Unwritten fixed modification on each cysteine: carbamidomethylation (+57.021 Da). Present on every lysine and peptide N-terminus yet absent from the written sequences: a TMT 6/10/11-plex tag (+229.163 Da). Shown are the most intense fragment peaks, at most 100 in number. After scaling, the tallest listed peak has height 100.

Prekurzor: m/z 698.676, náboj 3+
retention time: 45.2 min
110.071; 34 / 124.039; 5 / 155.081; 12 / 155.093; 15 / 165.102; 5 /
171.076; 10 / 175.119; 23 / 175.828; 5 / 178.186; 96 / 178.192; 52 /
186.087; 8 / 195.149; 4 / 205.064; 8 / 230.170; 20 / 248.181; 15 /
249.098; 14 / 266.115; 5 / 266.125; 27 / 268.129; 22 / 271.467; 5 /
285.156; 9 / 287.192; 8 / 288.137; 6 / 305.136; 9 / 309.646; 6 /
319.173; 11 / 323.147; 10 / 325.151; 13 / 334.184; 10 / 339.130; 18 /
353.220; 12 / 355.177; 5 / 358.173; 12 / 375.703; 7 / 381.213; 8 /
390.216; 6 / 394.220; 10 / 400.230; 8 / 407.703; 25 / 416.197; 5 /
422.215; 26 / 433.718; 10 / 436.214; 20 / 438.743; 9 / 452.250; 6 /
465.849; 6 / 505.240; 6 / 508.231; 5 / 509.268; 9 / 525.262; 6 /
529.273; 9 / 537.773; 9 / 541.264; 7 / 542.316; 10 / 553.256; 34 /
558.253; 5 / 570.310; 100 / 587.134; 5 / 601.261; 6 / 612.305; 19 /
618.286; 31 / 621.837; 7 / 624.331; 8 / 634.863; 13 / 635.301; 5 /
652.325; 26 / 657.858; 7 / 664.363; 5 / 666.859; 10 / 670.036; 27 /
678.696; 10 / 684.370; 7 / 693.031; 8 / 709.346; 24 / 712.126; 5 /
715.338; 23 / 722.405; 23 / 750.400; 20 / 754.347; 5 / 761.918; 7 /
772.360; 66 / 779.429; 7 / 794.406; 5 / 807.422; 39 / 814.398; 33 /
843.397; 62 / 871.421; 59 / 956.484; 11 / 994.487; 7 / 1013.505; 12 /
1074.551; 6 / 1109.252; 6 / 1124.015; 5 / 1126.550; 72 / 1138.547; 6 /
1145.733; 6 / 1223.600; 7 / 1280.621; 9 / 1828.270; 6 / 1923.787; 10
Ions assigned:
y1	175.12
y3	319.17
y5	505.24
y6	618.29
y6++	309.65
y7	715.34
y7++	358.17
y8	772.36
y9	843.40
y10	956.48
y11	1013.51
y12	1126.55
y13	1223.60
y13++	612.31
y14	1280.62
b1	287.19
b4	570.31
b6	814.40
b7	871.42
b10	1138.55
y6-NH3	601.26
y8-H2O	754.35
b6-CH4SO	750.40
b7-CH4SO	807.42
a4	542.32
int. P[+15.9949]GP	268.13
int. GPP[+15.9949]G	325.15
int. PP[+15.9949]GL	381.21
int. PP[+15.9949]GLA	452.25
cleaved tag	230.17
Suggested sequence: GP[+15.9949]P[+15.9949]GPM[+15.9949]GPP[+15.9949]GLAGPP[+15.9949]GESGR
Probability correct: 0.70

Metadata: The sample originates from Homo sapiens. Protease: trypsin. The fragmentation method was HCD, and the measurements were made on Q Exactive.